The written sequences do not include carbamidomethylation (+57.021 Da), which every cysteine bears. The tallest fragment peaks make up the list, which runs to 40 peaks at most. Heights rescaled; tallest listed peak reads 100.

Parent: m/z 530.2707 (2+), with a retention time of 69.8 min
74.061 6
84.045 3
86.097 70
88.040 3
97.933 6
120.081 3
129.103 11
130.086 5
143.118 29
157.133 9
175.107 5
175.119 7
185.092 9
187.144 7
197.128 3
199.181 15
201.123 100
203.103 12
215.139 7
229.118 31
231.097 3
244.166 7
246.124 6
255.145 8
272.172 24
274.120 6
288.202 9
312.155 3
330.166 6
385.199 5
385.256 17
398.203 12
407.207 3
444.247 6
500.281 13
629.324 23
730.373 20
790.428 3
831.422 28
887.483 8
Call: DLTTEDIPR, 99%
Elemental formula: C44H74N12O18; Monoisotopic mass: 1058.5244 Da; Precursor mass error: +2.3 ppm; Explained intensity: 75%; Measured neutral mass: 1058.527 Da
Ion assignments: 175.119 -> y_1, 272.172 -> y_2, 385.256 -> y_3, 500.281 -> y_4, 629.324 -> y_5, 730.373 -> y_6, 831.422 -> y_7, 229.118 -> b_2, 330.166 -> b_3, 255.145 -> y_2-NH3, 407.207 -> y_7-H2O^2+, 312.155 -> b_3-H2O, 88.040 -> a_1, 201.123 -> a_2, 175.107 -> int(TT-CO), 185.092 -> int(TT-H2O), 187.144 -> int(LT-CO), 197.128 -> int(LT-H2O), 203.103 -> int(TT), 215.139 -> int(LT), 231.097 -> int(TE), 74.061 -> T immonium, 84.045 -> E-H2O immonium, 86.097 -> L/I immonium

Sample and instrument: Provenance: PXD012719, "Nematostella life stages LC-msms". Organism of origin: Nematostella vectensis. The sample was digested using trypsin. Acquisition: HCD on Q Exactive.